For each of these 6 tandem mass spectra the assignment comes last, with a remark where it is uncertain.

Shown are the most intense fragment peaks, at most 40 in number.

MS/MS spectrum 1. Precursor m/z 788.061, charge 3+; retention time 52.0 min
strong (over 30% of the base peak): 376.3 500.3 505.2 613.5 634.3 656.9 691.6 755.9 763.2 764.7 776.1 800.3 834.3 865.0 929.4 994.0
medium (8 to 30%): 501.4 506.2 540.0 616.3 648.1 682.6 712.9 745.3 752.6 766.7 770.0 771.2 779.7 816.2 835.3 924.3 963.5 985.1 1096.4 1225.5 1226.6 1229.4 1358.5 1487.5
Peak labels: 500.3 (b3), 800.3 (b14++), 994.0 (b17++), 376.3 (y1), 505.2 (y2), 865.0 (b15++), 755.9 (b13-H2O++), 763.2 (y4), 634.3 (y3), 929.4 (b16++), 834.3 (y5), 613.5 (b10++), 764.7 (b13++), 656.9 (b11++), 745.3 (y4-H2O), 501.4 (b3 isotope), 540.0 (b9-H2O++), 616.3 (y3-H2O), 1225.5 (b10), 963.5 (y6), 835.3 (y5 isotope), 1226.6 (b10 isotope), 506.2 (y2 isotope), 648.1 (b11-H2O++), 924.3 (b7), 985.1 (b17-H2O++), 1096.4 (b9)
Assignment: (+229.16)-AAQPPTETAESSQ(+0.98)AEEEK(+229.16)
Estimated probability: 95%
Other possibilities: nothing close

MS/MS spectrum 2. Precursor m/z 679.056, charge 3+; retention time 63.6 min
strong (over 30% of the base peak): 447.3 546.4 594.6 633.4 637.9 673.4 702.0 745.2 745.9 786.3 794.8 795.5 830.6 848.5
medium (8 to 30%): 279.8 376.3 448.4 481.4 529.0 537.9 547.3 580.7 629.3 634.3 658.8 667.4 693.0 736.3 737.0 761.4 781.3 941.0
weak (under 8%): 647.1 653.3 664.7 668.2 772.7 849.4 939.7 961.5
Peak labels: 447.3 (y2), 673.4 (precursor-H2O+++), 594.6 (b9++), 702.0 (b11++), 637.9 (b10++), 633.4 (y4), 745.9 (b12++), 546.4 (y3), 848.5 (y6), 794.8 (b13++), 830.6 (b14++), 537.9 (y8++ or b8++), 693.0 (b11-H2O++), 376.3 (y1), 634.3 (y4 isotope), 448.4 (y2 isotope), 761.4 (y5), 481.4 (b7++ or y7++), 547.3 (y3 isotope), 529.0 (b8-H2O++ or y8-H2O++), 629.3 (b10-NH3++ or b10-H2O++), 279.8 (b3++), 849.4 (y6 isotope)
Assignment: (+229.16)-RGN(+0.98)NTTSLLSQSVAK(+229.16)
Estimated probability: 55%
Other possibilities: (+229.16)-RGNN(+0.98)TTSLLSQSVAK(+229.16) [35%]; other [10%]

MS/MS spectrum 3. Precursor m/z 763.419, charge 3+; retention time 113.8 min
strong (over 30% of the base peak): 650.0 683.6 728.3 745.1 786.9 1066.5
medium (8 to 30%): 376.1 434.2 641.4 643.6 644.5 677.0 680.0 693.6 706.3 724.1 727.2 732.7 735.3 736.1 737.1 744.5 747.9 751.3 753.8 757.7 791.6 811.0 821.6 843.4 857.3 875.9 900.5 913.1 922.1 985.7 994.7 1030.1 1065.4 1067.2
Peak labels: no assignments
Assignment: unassigned

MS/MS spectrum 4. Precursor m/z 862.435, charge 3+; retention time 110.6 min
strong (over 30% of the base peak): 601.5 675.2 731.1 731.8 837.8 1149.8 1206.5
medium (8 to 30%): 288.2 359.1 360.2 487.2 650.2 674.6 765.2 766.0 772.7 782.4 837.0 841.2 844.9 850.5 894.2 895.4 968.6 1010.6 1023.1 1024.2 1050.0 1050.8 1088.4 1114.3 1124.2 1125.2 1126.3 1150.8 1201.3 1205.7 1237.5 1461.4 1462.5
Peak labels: 1149.8 (b18++), 1206.5 (b19++), 601.5 (b9++), 731.8 (b11++), 675.2 (b10++), 837.8 (b13-H2O++ or b13-NH3++), 894.2 (y7), 782.4 (b12++), 1124.2 (y9), 487.2 (y4), 1050.0 (b16++), 1114.3 (b17++), 1125.2 (y9 isotope), 765.2 (y6), 968.6 (b15++), 359.1 (y3), 1237.5 (y10), 1023.1 (y8), 1201.3 (b9), 772.7 (b12-H2O++), 1088.4 (b8), 841.2 (b6-H2O), 650.2 (y5), 1461.4 (b11), 288.2 (y2)
Assignment: (+229.16)-SVNESLN(+0.98)NLFITEEDYQALR
Estimated probability: 40%
Other possibilities: (+229.16)-SVNESLNN(+0.98)LFITEEDYQALR [35%]; (+229.16)-SVN(+0.98)ESLNNLFITEEDYQALR [15%]

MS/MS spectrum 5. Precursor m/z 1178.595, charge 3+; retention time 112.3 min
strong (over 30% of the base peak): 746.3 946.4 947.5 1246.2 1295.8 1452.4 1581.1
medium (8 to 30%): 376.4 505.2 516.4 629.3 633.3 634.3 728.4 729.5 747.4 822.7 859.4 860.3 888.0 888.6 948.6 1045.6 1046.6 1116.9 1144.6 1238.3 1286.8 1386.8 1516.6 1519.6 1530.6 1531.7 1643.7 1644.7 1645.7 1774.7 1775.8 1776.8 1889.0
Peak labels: no assignments
Assignment: none found

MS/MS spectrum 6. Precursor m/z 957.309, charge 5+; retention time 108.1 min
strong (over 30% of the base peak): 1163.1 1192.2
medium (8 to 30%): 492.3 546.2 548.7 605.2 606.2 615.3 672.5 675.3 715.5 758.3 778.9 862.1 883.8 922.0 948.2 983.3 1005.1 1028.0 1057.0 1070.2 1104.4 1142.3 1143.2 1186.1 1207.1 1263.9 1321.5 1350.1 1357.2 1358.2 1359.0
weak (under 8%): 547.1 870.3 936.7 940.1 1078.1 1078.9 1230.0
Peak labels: 778.9 (y12++), 675.3 (y4), 870.3 (b6)
Assignment: (+229.16)-EGPFPLILLPQFGGYWIEGTNHEISSLPETEPLQSPTTK(+229.16) selected as M+1
Estimated probability: 60%
Other possibilities: other [40%]

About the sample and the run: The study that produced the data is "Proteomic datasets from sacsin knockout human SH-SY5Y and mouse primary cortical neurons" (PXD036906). Organism: Mus musculus. Cleavage enzyme: trypsin. Fragmentation by CID. Fragment m/z values are accurate only to about 0.5.